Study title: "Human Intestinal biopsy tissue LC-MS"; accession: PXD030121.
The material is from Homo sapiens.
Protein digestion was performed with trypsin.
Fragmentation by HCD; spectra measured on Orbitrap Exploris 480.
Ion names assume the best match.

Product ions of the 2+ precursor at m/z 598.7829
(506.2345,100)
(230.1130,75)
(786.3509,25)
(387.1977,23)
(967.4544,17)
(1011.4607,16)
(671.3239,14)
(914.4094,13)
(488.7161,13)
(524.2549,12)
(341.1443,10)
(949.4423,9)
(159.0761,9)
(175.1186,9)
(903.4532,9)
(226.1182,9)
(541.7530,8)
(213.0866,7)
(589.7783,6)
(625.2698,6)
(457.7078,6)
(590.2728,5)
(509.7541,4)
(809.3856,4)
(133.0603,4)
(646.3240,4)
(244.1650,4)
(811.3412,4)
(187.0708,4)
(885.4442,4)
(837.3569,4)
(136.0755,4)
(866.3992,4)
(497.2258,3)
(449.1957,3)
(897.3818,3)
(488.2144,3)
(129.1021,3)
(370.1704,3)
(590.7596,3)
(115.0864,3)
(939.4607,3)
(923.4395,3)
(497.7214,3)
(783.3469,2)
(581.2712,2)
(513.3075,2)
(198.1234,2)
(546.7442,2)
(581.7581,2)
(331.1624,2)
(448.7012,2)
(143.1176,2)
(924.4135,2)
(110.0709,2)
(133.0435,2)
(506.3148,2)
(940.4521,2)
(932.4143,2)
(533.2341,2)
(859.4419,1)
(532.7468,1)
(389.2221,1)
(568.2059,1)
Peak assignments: 133.0603 y1+ +N, 230.1130 y2+ +P, 331.1624 y3+ +T, 389.2221 b3+ +KLM[+15.9949], 646.3240 b5+ +EQ, 809.3856 b6+ +Y, 866.3992 b7+ +G, 967.4544 b8+ +T, 213.0866 y2-NH3+, 370.1704 y4-H2O+, 533.2341 y5-H2O+, 903.4532 b8-CH4SO+, 949.4423 b8-H2O+, 939.4607 a8+, 589.7783 parent-H2O++, 590.2728 parent-NH3++, 568.2059 internal M[+15.9949]EQY, 136.0755 imm. Y
Likeliest peptide: KLM[+15.9949]EQYGTPN (0.99)
PTMs: oxidation on M3; Molecular formula: C51H81N13O18S; Theoretical neutral mass: 1195.5543 Da; Explained intensity: 31%; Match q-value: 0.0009; Source protein: Myeloperoxidase (MPO, P05164); Neutral mass: 1195.551 Da; Specificity: one end was not made by the enzyme; Order not shown by the fragments: K1-M3, E4-Q5